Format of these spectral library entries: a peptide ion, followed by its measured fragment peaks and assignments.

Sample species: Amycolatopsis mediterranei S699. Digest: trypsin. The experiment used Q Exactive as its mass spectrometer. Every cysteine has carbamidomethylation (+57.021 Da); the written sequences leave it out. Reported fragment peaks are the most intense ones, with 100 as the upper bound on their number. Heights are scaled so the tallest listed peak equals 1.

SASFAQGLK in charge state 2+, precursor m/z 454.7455
BEGIN PEAKS
70.029 0.01
70.066 0.10
72.081 0.35
74.061 0.05
84.045 0.04 (immonium Q-NH3)
84.081 0.05 (immonium K-NH3)
86.061 0.01
86.097 0.28 (immonium L/I)
87.056 0.06
101.071 0.03 (immonium Q)
102.055 0.03
110.072 0.08
112.087 0.02
113.071 0.01
115.087 0.02
120.081 0.09 (immonium F)
129.102 0.07 (y(1)-H2O)
130.087 0.05 (y(1)-NH3)
131.081 0.75 (a(2))
136.076 0.54
147.113 0.08 (y(1))
155.081 0.01
158.093 0.05
159.076 0.38 (b(2))
159.091 0.01
159.112 0.02
173.092 0.01
175.119 0.11
185.164 0.11
189.102 0.03
201.086 0.03
207.112 1.00
209.029 0.01
209.051 0.04
213.159 0.06
215.114 0.01
215.138 0.01
219.112 0.01
228.098 0.04 (b(3)-H2O)
232.141 0.03
235.107 0.60
235.143 0.05
243.135 0.02
246.109 0.04 (b(3))
257.125 0.02 (internal AQG)
260.197 0.02 (y(2))
263.139 0.03
288.135 0.03 (internal ASF-H2O)
306.145 0.03 (internal ASF)
316.160 0.05
317.218 0.10 (y(3))
332.194 0.01 (y(6)++)
333.188 0.20
334.176 0.10
347.171 0.03 (internal FAQ)
366.706 0.01 (y(7)-H2O++)
370.211 0.01
375.168 0.01 (b(4)-H2O)
427.263 0.01 (y(4)-H2O)
428.250 0.04 (y(4)-NH3)
444.219 0.04
445.213 0.02
445.276 0.07 (y(4))
462.229 0.35
516.314 0.23 (y(5))
557.306 0.01
559.292 0.01
575.314 0.69
576.221 0.01
663.380 0.13 (y(6))
674.382 0.53
733.400 0.01
750.414 0.26 (y(7))
760.395 0.01
END PEAKS
Confidence in the match: near certain, 99%

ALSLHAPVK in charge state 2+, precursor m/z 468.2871
BEGIN PEAKS
70.066 0.18 (immonium P)
72.081 0.30 (immonium V)
74.060 0.05
84.044 0.06
84.076 0.02
84.081 0.31 (immonium K-NH3)
86.097 1.00 (immonium L/I)
87.094 0.02
92.017 0.02
101.071 0.02
101.107 0.03 (immonium K)
102.055 0.07
110.071 0.08 (immonium H)
112.087 0.02
115.086 0.02
120.066 0.08
120.081 0.13
129.102 0.39 (y(1)-H2O)
129.113 0.02
130.086 0.24 (y(1)-NH3)
136.075 0.11
143.117 0.02
147.112 0.31 (y(1))
155.081 0.02
157.120 0.02
157.133 0.40 (a(2))
160.042 0.02
171.112 0.02
173.128 0.02
175.119 0.13
178.053 0.02
185.128 0.19 (b(2))
185.165 0.02
187.070 0.02
197.102 0.02
197.129 0.04
199.107 0.02
199.179 0.02
201.124 0.02
209.102 0.04
209.134 0.04
210.024 0.06
215.138 0.07
216.134 0.08
224.994 0.07
226.990 0.05
234.144 0.27
243.134 0.05
254.149 0.02 (b(3)-H2O)
267.140 0.02
272.160 0.02 (b(3))
276.167 0.02 (y(5)++)
281.179 0.02
281.681 0.04
291.044 0.09
317.060 0.13
320.673 0.14
338.180 0.03 (internal SLH)
343.233 0.05 (y(3))
348.231 0.02
351.185 0.02
376.727 0.03
409.217 0.05 (internal SLHA)
414.270 0.02 (y(4))
415.274 0.05
433.266 0.06
459.783 0.07
465.212 0.02
466.203 0.05
471.946 0.02
476.260 0.07
501.246 0.02
543.290 0.02
551.328 0.02 (y(5))
552.329 0.05
561.348 0.06
562.355 0.08
579.299 0.03
588.349 0.07
589.351 0.16
590.348 0.26
614.332 0.05
640.338 0.18
674.434 0.05
675.437 0.15
682.301 0.02
688.356 0.05
692.381 0.02
694.384 0.04
702.436 0.08
703.432 0.25
713.398 0.02
751.433 0.04
752.447 0.12
753.316 0.02
762.463 0.07
772.445 0.04
789.430 0.02
790.461 0.11
808.472 0.05
END PEAKS
Confidence in the match: near certain, 99%

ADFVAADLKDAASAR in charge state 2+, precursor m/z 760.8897
BEGIN PEAKS
120.081 1.00 (immonium F)
129.102 0.14
171.149 0.04
175.119 0.21 (y(1))
178.053 0.13
187.070 0.05 (b(2))
207.982 0.18
208.008 0.07
210.026 0.15
219.150 0.16 (internal FV-CO)
247.144 0.05 (internal FV)
258.108 0.08 (internal AAD)
334.138 0.97 (b(3))
387.205 0.05
405.214 0.17 (a(4))
433.207 0.31 (b(4))
475.262 0.37 (y(5))
476.257 0.08
481.183 0.07
504.244 0.23 (b(5))
509.269 0.17 (y(10)++)
544.788 0.36 (y(11)++)
590.290 0.29 (y(6))
594.322 0.19 (y(12)++)
644.244 0.15
667.856 0.23 (y(13)++)
718.385 0.32 (y(7))
725.871 0.06
831.474 0.42 (y(8))
832.459 0.14
946.495 0.55 (y(9))
991.429 0.14
1017.529 0.69 (y(10))
1088.568 1.00 (y(11))
1090.548 0.06
1187.631 0.18 (y(12))
END PEAKS
Confidence in the match: near certain, 99%

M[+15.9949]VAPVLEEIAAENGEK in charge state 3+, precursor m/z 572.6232
BEGIN PEAKS
120.081 0.20
129.102 0.23 (y(1)-H2O)
136.075 0.08
169.134 0.07 (internal PV-CO)
171.113 0.09 (internal VA)
175.119 0.07
178.053 0.11
197.128 0.08 (internal PV)
207.994 0.30
210.024 0.40
215.139 0.06 (internal LE-CO)
243.134 0.09 (internal LE)
247.110 0.10 (b(2))
259.092 0.07 (internal EE)
268.164 0.06 (internal VAP)
301.112 0.06 (internal ENG)
318.148 0.45 (b(3))
333.176 0.06 (y(3))
378.703 0.07
439.254 0.06 (internal PVLE)
447.217 0.25 (y(4))
514.268 0.35 (b(5))
568.297 0.11 (internal PVLEE)
576.256 0.22 (y(5))
627.349 0.25 (b(6))
647.296 0.61 (y(6))
718.335 1.00 (y(7))
756.393 0.11 (b(7))
831.420 0.21 (y(8))
885.435 0.33 (b(8))
960.460 0.09 (y(9))
END PEAKS
Confidence in the match: near certain, 99%

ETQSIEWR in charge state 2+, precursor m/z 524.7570
BEGIN PEAKS
74.060 0.21 (immonium T)
84.045 0.28 (immonium E-H2O)
84.081 0.20
86.091 0.05
86.097 1.00 (immonium L/I)
92.016 0.04
93.174 0.04
101.071 0.50 (immonium Q)
102.055 0.08 (a(1))
110.071 0.13
112.087 0.05 (immonium R-NH3)
116.070 0.04
120.081 0.18
127.086 0.06
129.065 0.05
129.102 0.36
130.086 0.04
136.075 0.20
140.070 0.13
143.117 0.29
147.112 0.06
157.133 0.07
158.093 0.06 (y(1)-NH3)
160.042 0.04
167.080 0.06
169.097 0.07
169.133 0.06
171.112 0.14
173.129 0.05 (internal SI-CO)
175.119 0.48 (y(1))
178.053 0.13
185.091 0.25
185.127 0.04
187.109 0.04
187.144 0.04
195.076 0.15
197.128 0.14
198.086 0.04
201.122 0.13 (internal SI)
203.102 0.15 (a(2))
207.937 0.23
210.025 0.21
212.021 0.04
213.087 0.21 (b(2)-H2O)
230.114 0.07 (internal TQ)
260.124 0.04
267.110 0.06
297.118 0.06
298.176 0.04
303.178 0.05
323.134 0.26
341.145 0.11 (b(3)-H2O)
344.176 0.04
361.197 0.66 (y(2))
400.702 0.25 (y(6)-H2O++)
410.166 0.20
428.174 0.06 (b(4)-H2O)
460.217 0.04
490.239 0.77 (y(3))
500.277 0.04
516.270 0.21
546.296 0.06
591.264 0.04
603.323 0.34 (y(4))
645.366 0.06
672.349 0.13 (y(5)-H2O)
680.345 0.06
690.356 0.88 (y(5))
716.402 0.06
746.383 0.05
801.382 0.17 (y(6)-NH3)
818.411 0.35 (y(6))
848.422 0.05
869.467 0.07
877.468 0.05
END PEAKS
Confidence in the match: near certain, 99%